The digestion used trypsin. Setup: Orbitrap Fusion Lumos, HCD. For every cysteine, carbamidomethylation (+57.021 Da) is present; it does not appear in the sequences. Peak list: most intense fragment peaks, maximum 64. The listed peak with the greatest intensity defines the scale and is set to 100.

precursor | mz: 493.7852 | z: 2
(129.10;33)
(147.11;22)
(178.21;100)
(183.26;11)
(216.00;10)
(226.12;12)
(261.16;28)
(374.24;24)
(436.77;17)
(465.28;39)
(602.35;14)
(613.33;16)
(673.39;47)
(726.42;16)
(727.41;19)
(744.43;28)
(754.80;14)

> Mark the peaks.
147.11 (y1); 261.16 (y2); 374.24 (y3); 602.35 (y5); 673.39 (y6); 744.43 (y7); 613.33 (b5); 726.42 (b6); 129.10 (y1-H2O)

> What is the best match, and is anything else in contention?
K[GG]AAEVLNK - 99%

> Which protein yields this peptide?
Heterogeneous nuclear ribonucleoprotein M (HNRNPM, P52272), residues 127 to 134.

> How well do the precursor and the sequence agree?
Expected m/z 493.7851; deviation +0.2 ppm.